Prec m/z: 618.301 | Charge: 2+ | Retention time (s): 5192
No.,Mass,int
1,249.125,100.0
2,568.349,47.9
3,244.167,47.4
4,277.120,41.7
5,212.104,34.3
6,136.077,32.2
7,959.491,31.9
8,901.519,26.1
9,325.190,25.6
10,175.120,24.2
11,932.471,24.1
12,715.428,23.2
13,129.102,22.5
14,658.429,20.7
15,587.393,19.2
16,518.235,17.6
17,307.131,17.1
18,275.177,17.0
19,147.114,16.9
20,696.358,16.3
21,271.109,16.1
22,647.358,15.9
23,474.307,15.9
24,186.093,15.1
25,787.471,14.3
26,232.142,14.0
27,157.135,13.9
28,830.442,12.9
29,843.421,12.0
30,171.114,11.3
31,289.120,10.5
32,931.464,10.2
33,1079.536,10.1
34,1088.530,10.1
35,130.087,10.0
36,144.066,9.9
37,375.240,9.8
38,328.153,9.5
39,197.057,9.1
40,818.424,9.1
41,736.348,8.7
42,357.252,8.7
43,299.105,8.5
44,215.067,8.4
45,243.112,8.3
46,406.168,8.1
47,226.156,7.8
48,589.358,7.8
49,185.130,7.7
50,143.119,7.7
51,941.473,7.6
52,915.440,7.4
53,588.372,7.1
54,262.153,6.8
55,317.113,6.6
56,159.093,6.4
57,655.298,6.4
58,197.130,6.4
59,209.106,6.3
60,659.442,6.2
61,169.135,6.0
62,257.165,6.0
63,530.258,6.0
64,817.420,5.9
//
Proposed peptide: FEEDFPNLPK, 0.90
Chemical formula: C58H82N12O18; Monoisotopic mass: 1234.5870 Da; Matched intensity: 39%; Precursor neutral mass: 1234.587 Da
Peak identities:
a2	249.125
y5	568.349
y2	244.167
b2	277.120
y8	959.491
int PNL	325.190
y1-18	129.102
y1	147.114
y7	830.442
y9	1088.530
y1-17	130.087
y3	357.252
b3	406.168
y2-18	226.156
y8-18	941.473

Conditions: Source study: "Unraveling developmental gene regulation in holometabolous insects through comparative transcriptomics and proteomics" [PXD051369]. Source organism: Bombyx mori. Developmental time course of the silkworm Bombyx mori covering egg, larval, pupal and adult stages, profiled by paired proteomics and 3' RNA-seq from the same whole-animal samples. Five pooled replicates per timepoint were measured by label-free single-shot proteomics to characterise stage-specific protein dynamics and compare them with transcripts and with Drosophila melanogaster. Recorded for this sample: material: whole animal; time: egg, freshly laid (white); stage: egg. Enzyme: trypsin. Spectra were recorded on Orbitrap Exploris 480 using HCD fragmentation.